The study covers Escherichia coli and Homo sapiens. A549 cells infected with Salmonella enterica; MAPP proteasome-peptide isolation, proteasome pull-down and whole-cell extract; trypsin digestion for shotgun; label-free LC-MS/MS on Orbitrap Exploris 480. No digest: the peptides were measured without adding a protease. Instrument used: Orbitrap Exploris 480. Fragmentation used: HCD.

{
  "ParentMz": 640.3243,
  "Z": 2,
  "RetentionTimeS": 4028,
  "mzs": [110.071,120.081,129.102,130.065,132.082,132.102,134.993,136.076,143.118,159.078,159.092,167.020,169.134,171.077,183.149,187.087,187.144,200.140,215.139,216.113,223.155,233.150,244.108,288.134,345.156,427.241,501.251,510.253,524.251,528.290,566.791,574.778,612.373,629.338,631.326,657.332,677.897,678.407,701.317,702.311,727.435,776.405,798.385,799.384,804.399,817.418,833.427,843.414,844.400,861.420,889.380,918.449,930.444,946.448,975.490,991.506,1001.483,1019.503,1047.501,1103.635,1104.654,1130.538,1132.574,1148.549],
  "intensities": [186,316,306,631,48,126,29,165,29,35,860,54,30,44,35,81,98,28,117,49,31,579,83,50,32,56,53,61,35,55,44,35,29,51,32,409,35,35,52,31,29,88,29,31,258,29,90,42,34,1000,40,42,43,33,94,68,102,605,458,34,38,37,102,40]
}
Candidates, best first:
- RQAATEFGWTL | firm
Formula: C58H86N16O17 | Precursor mass error: -1.3 ppm | Intensity explained: 66% | Backbone bonds with an ion: 7 of 10 | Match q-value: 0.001 | Precursor neutral mass: 1278.634 Da | Residues the ladder does not order: R1-A4
Assigned peaks: {"imm F": 120.081, "y1": 132.102, "imm W": 159.092, "y2-H2O": 215.139, "internal GW-CO": 216.113, "y2": 233.150, "internal GW": 244.108, "internal WT": 288.134, "internal GWT": 345.156, "b4": 427.241, "b9^2": 524.251, "b5": 528.290, "b10^2": 574.778, "a6": 629.338, "prec-H2O^2": 631.326, "b6": 657.332, "a7": 776.405, "b7": 804.399, "a8": 833.427, "b8-H2O": 843.414, "b8-NH3": 844.400, "b8": 861.420, "a9": 1019.503, "b9": 1047.501, "b10-H2O": 1130.538, "b10": 1148.549}